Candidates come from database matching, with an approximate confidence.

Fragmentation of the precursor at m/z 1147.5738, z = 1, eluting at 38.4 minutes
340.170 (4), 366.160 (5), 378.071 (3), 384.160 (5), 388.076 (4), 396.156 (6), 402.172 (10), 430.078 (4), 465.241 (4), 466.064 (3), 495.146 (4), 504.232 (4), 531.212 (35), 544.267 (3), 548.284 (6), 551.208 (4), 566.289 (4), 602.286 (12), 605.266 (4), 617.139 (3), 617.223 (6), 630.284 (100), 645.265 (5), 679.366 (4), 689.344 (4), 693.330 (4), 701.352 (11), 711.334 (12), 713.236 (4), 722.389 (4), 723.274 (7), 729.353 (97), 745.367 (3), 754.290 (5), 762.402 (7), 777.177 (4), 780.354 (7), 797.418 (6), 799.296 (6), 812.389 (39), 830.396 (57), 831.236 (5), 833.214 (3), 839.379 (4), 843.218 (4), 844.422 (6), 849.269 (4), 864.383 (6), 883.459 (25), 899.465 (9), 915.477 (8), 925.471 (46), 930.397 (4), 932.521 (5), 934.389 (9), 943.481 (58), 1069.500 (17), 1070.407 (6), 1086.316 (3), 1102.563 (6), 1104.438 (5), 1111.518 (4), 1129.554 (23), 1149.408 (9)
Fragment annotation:
y7 883.459
b3 402.172
b4 531.212
b5 630.284
b6 729.353
b7 830.396
b8 943.481
b6-H2O 711.334
b7-H2O 812.389
b8-H2O 925.471
a5 602.286
a6 701.352
a8 915.477
precursor-H2O 1129.554
int HEVV 465.241
Possible peptides:
1) YTHEVVTLW: 99%
Mass error: -3.9 ppm | Share of listed intensity explained: 68% | Bonds covered: 7 of 8

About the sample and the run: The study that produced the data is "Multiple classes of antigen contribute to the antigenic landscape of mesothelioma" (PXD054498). Sample: Homo sapiens. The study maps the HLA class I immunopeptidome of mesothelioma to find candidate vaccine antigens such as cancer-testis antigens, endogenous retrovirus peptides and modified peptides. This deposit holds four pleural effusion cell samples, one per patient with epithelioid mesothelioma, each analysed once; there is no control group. The sample: material: pleural effusion cells; clinical group: epithelioid malignant pleural mesothelioma; extract: HLA class I peptides (W6/32 immunoprecipitation). The peptides were measured without protease digestion. Recorded on Bruker Daltonics timsTOF series.